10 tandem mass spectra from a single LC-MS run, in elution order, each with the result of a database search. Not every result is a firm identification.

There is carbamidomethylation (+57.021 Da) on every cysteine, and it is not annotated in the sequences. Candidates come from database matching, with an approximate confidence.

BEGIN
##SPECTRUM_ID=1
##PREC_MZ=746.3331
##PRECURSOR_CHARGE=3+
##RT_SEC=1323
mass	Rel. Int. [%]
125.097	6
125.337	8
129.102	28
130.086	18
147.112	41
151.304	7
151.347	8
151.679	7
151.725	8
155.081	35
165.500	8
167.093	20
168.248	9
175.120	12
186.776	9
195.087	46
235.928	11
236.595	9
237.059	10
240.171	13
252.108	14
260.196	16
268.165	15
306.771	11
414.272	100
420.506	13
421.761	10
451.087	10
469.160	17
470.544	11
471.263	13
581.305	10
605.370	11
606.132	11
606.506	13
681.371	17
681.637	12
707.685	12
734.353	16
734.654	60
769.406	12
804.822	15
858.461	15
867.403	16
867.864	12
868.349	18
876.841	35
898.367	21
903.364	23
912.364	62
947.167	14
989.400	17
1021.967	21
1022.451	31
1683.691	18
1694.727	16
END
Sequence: GHGHDHEHSHGGYGE[Methyl]SGAPGIK, 30%
Precursor neutral mass: 2235.977 Da
Explained peaks:
129.10	y1-H2O
130.09	y1-NH3
147.11	y1
155.08	internal PG
167.09	a2
195.09	b2
252.11	b3
260.20	y2
268.17	internal PGI
414.27	y4
681.64	y20+++
734.35	y15++
804.82	b15++
867.40	y17++
876.84	b17++
903.36	b18-H2O++
912.36	b18++
989.40	b20++
1021.97	y20++

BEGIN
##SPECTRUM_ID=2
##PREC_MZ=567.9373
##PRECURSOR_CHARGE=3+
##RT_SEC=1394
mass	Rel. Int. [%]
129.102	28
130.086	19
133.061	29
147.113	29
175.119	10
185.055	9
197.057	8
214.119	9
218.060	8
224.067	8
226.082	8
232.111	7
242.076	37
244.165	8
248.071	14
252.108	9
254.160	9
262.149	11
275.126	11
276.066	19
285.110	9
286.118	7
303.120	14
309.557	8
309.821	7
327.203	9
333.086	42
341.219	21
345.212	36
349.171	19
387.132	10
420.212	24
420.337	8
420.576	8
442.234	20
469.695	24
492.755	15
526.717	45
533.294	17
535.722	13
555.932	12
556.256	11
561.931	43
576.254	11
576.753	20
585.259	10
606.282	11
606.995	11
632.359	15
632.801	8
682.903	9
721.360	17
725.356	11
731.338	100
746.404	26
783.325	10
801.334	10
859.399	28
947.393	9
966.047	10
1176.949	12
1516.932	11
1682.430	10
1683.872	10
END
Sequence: [Formyl]-HHQASETHNVIASDK, 55% or HHQAS[Formyl]ETHNVIASDK, 15%
Precursor neutral mass: 1700.790 Da
Explained peaks under the best match:
129.10	y1-H2O
130.09	y1-NH3
147.11	y1
275.13	a2
285.11	b2-H2O
286.12	b5-H2O++
303.12	b2
327.20	internal NVI
349.17	y3
420.21	y4
442.23	y8++
469.70	b8-H2O++
492.76	y9++
526.72	b9-H2O++
533.29	y5
535.72	b9++
561.93	parent-H2O+++
576.25	b10-H2O++
585.26	b10++
632.36	y6
632.80	b11-H2O++
746.40	y7
801.33	b7-H2O

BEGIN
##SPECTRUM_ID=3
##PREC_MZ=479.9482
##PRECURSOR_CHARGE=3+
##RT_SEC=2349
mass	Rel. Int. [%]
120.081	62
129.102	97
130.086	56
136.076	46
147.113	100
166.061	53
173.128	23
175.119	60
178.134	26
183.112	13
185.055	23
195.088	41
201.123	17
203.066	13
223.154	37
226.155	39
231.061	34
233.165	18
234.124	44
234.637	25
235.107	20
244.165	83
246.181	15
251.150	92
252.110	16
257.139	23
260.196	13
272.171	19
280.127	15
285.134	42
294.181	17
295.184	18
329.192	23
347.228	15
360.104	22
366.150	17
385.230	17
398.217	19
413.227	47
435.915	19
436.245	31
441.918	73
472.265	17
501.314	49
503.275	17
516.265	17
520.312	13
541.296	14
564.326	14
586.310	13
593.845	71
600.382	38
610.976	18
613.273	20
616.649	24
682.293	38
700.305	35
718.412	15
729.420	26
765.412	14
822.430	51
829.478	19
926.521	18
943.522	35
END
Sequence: LHFIFRHKNPK as its M+1 isotope, 99%
From protein: Calnexin (CANX, P27824) | Precursor neutral mass: 1436.823 Da (M+1 peak)
Explained peaks:
120.08	imm(F)
129.10	y1-H2O
130.09	y1-NH3
147.11	y1
223.15	a2
226.16	y2-H2O
244.17	y2
251.15	b2
398.22	b3
441.92	y10+++
520.31	y8++
564.33	internal FIFR
593.85	y9++

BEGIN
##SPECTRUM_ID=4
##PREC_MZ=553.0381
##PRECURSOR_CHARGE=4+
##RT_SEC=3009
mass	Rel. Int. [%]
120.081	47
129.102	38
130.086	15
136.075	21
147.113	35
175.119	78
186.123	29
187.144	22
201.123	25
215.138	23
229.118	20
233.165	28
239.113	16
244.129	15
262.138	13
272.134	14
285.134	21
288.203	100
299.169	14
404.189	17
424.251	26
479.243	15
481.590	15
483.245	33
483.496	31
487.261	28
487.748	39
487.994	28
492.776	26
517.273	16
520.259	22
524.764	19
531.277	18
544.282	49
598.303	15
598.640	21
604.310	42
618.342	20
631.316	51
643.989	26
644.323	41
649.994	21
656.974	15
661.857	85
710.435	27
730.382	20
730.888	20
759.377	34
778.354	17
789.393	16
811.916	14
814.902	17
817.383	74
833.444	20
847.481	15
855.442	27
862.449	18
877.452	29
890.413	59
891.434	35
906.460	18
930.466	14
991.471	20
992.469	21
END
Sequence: LFHTSYHSQAVHIRPVCR as its M+1 isotope, 99%
From protein: GPI-anchor transamidase component PIGT (PIGT, Q969N2) | Precursor neutral mass: 2208.123 Da (M+1 peak)
Explained peaks:
120.08	imm(F)
136.08	imm(Y)
175.12	y1
233.17	a2
299.17	internal QAV
487.26	y12+++
487.75	y16++++
531.28	y4
604.31	y15+++
618.34	y10++
649.99	y16+++
661.86	y11++
730.38	y12++
730.89	y12++ 13C
811.92	y13++
855.44	y14++

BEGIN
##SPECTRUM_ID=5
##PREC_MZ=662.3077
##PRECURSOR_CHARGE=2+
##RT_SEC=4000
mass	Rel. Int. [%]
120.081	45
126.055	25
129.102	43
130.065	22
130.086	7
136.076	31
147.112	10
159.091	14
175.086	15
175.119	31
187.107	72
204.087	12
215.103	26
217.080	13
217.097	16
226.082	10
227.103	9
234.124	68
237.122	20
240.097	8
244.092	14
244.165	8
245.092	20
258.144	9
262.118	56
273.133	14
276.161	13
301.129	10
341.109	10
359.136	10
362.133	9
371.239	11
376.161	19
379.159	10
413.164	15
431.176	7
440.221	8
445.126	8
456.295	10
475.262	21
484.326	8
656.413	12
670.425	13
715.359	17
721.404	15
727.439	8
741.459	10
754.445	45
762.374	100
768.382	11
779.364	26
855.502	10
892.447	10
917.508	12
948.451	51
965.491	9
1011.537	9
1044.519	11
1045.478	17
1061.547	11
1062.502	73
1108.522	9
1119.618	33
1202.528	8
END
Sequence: NFNWTGEQATR, 99%
Precursor mass error: +0.4 ppm | From protein: Solute carrier family 15 member 3 (SLC15A3, Q8IY34) | Precursor neutral mass: 1322.601 Da
Explained peaks:
120.08	imm(F)
159.09	imm(W)
175.12	y1
234.12	a2
245.09	b2-NH3
262.12	b2
273.13	internal NW-CO
301.13	internal NW
359.14	b3-NH3
376.16	b3
475.26	y4
762.37	y7
948.45	y8
1062.50	y9

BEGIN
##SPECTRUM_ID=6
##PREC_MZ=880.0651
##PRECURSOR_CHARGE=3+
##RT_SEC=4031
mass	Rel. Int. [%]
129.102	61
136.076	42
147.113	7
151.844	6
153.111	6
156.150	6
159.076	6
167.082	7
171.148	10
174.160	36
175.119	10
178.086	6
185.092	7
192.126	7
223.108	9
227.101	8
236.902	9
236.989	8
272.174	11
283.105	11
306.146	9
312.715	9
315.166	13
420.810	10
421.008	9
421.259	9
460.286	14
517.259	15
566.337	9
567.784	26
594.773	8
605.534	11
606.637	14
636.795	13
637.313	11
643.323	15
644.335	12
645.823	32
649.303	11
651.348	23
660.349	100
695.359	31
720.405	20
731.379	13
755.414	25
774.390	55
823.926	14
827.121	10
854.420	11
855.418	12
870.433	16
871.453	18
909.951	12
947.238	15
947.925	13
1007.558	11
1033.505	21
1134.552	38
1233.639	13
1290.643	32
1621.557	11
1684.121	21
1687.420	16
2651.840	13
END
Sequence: MFQYENEINDMSTSATNEAALEK as its M+2 isotope, 40%
Precursor neutral mass: 2637.173 Da (M+2 peak)
Explained peaks:
129.10	y1-H2O
136.08	imm(Y)
147.11	y1
517.26	y10++
567.78	y11++
643.32	y6-NH3
660.35	y6
774.39	y7
1033.51	y10
1134.55	y11

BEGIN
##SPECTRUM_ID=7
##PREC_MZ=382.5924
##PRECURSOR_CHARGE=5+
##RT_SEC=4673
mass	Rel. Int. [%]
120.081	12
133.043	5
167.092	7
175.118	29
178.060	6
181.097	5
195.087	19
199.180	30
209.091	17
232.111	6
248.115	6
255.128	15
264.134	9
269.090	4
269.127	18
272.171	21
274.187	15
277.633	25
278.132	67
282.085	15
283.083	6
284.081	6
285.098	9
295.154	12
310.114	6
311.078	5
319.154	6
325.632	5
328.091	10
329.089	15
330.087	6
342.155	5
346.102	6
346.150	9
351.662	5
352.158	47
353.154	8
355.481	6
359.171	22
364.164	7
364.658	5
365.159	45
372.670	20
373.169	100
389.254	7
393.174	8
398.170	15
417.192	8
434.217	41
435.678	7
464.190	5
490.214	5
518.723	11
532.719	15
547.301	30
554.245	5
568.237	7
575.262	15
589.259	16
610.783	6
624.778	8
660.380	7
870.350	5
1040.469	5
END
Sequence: IGHFEFHGDHALLCVR as its M+1 isotope, 90%
From protein: Integral membrane protein GPR180 (GPR180, Q86V85) | Precursor neutral mass: 1907.926 Da (M+1 peak)
Explained peaks:
120.08	imm(F)
133.04	imm(C(cam))
175.12	y1
274.19	y2
393.17	b10+++
417.19	y3-NH3
434.22	y3
547.30	y4
589.26	b10++
624.78	b11++
660.38	y5
1040.47	b9

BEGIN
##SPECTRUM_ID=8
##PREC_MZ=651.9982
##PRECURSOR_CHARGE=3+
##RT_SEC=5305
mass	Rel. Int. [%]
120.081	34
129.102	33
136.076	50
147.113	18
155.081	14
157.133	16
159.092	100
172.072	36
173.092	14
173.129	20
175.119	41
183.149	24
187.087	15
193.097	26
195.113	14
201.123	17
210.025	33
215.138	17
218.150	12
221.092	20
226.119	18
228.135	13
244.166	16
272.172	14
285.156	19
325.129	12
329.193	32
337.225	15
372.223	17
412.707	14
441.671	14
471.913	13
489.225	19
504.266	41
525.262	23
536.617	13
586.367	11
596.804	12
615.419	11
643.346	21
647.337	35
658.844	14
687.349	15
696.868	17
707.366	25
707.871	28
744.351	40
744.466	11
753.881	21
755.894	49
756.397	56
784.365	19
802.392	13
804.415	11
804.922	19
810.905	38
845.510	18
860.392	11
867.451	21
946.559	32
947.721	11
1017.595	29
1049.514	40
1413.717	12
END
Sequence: SAWPPPGPIPAGHWEAGPK as its M+2 isotope, 99%
From protein: Sterol regulatory element-binding protein cleavage-activating protein (SCAP, Q12770) | Precursor neutral mass: 1952.973 Da (M+2 peak)
Explained peaks:
129.10	y1-H2O
147.11	y1
159.09	imm(W)
226.12	internal PAG
244.17	y2
372.22	y4
412.71	y7++
525.26	y10++
536.62	y16+++
658.84	y13++
687.35	y6
707.37	y14++
707.87	y14++ 13C
755.89	y15++
756.40	y15++ 13C
804.42	y16++
804.92	y16++ 13C
1049.51	y10
1413.72	y14

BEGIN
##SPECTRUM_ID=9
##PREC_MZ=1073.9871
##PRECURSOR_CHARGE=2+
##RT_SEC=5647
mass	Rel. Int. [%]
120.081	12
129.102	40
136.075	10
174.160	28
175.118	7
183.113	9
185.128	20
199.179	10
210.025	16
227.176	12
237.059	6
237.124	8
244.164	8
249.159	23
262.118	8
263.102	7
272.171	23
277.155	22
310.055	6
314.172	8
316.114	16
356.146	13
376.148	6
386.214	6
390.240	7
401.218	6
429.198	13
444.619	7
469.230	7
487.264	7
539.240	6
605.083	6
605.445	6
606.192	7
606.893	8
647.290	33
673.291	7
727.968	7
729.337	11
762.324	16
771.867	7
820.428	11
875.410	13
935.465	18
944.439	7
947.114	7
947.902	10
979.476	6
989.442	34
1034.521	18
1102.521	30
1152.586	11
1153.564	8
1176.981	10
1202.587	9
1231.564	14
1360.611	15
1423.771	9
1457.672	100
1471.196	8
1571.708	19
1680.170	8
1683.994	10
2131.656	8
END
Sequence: LAEDFNPEEINLDCTNPR, 99%
Precursor mass error: -1.9 ppm | From protein: Rab-like protein 3 (RABL3, Q5HYI8) | Precursor neutral mass: 2145.960 Da
Explained peaks:
120.08	imm(F)
175.12	y1
185.13	b2
262.12	internal FN
263.10	internal DF
272.17	y2
314.17	b3
316.11	internal AED
356.15	internal PEE
386.21	y3
429.20	b4
469.23	internal PEEI
487.26	y4
647.29	y5
673.29	b6-NH3
729.34	y12++
762.32	y6
875.41	y7
989.44	y8
1102.52	y9
1231.56	y10
1360.61	y11
1457.67	y12
1571.71	y13

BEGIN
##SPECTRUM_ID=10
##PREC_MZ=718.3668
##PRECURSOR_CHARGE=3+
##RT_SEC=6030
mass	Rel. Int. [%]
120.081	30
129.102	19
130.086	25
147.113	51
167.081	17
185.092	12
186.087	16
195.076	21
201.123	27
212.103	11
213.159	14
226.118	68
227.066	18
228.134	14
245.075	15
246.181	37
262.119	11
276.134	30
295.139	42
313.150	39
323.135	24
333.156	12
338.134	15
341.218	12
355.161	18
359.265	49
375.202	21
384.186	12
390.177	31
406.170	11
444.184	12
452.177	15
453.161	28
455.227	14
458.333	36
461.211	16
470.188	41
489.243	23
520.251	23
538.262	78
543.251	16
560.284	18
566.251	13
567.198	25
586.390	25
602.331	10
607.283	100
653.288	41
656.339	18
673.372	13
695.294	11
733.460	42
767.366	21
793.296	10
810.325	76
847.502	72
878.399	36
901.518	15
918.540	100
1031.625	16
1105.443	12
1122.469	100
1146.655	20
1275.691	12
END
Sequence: SPQPGAS[Formyl]PQEDIANFQVLVK, 85%
Precursor mass error: -0.7 ppm | From protein: Solute carrier family 15 member 3 (SLC15A3, Q8IY34) | Precursor neutral mass: 2152.079 Da
Explained peaks:
120.08	imm(F)
129.10	y1-H2O
130.09	y1-NH3
147.11	y1
167.08	b2-H2O
185.09	b2
186.09	internal AN
213.16	internal VL
226.12	internal PQ
227.07	internal ED-H2O
228.13	internal QV
245.08	internal ED
246.18	y2
262.12	internal NF
276.13	internal FQ
295.14	b3-H2O
313.15	b3
333.16	internal ANF
341.22	internal QVL
355.16	internal PQE
359.27	y3
375.20	internal FQV
390.18	internal NFQ
458.33	y4
461.21	internal ANFQ
470.19	internal S[Formyl]PQE
489.24	internal NFQV
520.25	b6-H2O
538.26	b6
586.39	y5
653.29	b7
733.46	y6
847.50	y7
878.40	b9
901.52	y8-NH3
918.54	y8
1031.63	y9
1105.44	b11-NH3
1122.47	b11
1146.66	y10
1275.69	y11

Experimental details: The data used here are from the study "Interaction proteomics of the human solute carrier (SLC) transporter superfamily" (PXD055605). This sample is of Homo sapiens origin. Conditions of this sample: strain: HEK 293 Jump In T-REx; material: cells; genotype: overexpression of strep-HA-tagged SLC15A3; treatment: doxycycline induction; dose: 1 µg/mL doxycycline; time: 24 h induction; medium: high-glucose DMEM with 10% FBS; extract: StrepTactin affinity purification. Digest: trypsin. Spectra were recorded on Q Exactive using HCD fragmentation.